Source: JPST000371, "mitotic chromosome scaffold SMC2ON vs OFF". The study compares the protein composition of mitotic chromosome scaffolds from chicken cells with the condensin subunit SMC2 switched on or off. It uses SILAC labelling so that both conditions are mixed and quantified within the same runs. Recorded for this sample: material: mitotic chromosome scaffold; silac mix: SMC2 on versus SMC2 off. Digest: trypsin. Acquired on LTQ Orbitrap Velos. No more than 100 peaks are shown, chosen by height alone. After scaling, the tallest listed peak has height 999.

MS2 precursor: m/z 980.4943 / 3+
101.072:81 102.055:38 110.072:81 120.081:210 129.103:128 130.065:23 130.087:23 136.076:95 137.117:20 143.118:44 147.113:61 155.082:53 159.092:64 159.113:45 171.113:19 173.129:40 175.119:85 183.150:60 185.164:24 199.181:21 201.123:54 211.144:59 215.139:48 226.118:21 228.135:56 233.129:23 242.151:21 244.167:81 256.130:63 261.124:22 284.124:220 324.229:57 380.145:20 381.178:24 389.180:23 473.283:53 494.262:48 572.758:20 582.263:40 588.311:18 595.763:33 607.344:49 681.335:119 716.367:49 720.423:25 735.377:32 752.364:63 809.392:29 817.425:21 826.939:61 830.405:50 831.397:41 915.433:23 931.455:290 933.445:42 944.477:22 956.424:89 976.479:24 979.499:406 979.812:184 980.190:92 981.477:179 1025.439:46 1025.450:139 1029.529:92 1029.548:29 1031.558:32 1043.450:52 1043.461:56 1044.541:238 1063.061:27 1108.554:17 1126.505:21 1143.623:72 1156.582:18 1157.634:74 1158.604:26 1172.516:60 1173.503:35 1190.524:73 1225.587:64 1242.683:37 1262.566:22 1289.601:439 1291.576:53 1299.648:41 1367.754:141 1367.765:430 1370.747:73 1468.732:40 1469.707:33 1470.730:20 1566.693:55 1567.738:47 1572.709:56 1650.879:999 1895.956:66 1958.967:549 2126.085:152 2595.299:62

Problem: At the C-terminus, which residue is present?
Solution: It is arginine (R).

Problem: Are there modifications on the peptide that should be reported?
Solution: Affirmative: oxidation on M10.

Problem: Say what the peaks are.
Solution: 102.055 immonium E, 110.072 immonium H, 120.081 immonium F, 143.118 int AV-CO, 155.082 int PG, 171.113 int AV, 175.119 y1, 183.150 int PL-CO, 211.144 int PL, 215.139 int IT, 228.135 int VAG, 242.151 int AVA, 284.124 int PGE, 324.229 int PLL, 381.178 int PGEP, 473.283 y4, 494.262 int PGEPL, 582.263 b6, 588.311 y5, 595.763 b12²⁺, 607.344 int PGEPLL, 681.335 b7, 716.367 y7, 752.364 b8, 809.392 b9, 817.425 y16-NH3²⁺, 830.405 y8, 931.455 y9, 956.424 b10, 1025.450 b11-H2O, 1043.461 b11, 1044.541 y10, 1157.634 y11, 1172.516 b12-H2O, 1173.503 b12-NH3, 1190.524 b12, 1225.587 b25-NH3²⁺, 1289.601 b13, 1367.765 y13, 1572.709 b16, 1650.879 y16, 1895.956 b19

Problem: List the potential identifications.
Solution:
- NAHSTAVAGM[+15.9949]SFVPGEPLLITNGADNAIR: almost certain

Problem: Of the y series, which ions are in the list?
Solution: y1, y4, y5, y7, y8, y9, y10, y11, y13 and y16.

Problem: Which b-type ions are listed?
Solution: b6, b7, b8, b9, b10, b11, b12, b13, b16 and b19.